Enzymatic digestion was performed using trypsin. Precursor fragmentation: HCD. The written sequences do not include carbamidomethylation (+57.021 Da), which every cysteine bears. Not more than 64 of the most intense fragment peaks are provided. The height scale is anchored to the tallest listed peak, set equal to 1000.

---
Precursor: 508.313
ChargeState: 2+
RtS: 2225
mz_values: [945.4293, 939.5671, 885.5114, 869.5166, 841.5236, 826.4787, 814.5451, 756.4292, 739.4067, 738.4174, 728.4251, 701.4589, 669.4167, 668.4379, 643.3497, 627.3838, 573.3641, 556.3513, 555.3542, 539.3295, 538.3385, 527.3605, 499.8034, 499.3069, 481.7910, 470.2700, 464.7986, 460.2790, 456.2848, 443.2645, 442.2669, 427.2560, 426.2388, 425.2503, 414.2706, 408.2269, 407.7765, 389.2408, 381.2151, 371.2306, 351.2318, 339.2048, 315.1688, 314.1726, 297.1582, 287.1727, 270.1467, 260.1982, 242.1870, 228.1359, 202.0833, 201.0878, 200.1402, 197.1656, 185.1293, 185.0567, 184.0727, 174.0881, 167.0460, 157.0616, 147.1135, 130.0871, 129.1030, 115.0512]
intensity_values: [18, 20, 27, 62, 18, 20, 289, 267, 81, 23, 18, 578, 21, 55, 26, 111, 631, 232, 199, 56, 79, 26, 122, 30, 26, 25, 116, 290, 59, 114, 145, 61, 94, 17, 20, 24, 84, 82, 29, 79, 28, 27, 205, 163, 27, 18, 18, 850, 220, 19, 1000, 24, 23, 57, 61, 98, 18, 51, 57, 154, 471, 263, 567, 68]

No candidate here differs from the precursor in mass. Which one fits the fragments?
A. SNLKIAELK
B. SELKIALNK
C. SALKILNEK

(A)
In terms of matched b and y ions, the counts are 17 for A, 3 for B and 3 for C.

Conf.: 0.99
Annotation: 202.0833 b2 | 260.1982 y2 | 573.3641 y5 | 701.4589 y6 | 129.1030 y1-H2O | 147.1135 y1 | 460.2790 y4 | 814.5451 y7 | 756.4292 b7 | 130.0871 y1-NH3 | 556.3513 b5 | 242.1870 y2-H2O | 315.1688 b3 | 555.3542 y5-H2O | 314.1726 int IAE | 442.2669 y4-H2O | 499.8034 precursor-NH3^2+ | 464.7986 y8^2+ | 443.2645 b4 | 627.3838 b6 | 185.0567 b2-NH3 | 426.2388 b4-NH3 | 407.7765 y7^2+ | 389.2408 y3 | 739.4067 b7-NH3 | 538.3385 b5-H2O | 371.2306 y3-H2O | 869.5166 b8 | 427.2560 int IAEL | 185.1293 int IA | 456.2848 y8-NH3^2+ | 174.0881 a2 | 499.3069 precursor-H2O^2+ | 351.2318 y6^2+ | 297.1582 b3-H2O | 201.0878 int AE | 738.4174 b7-H2O | 200.1402 int NL-CO | 228.1359 int NL | 841.5236 a8 | 184.0727 b2-H2O | 287.1727 a3 | 425.2503 b4-H2O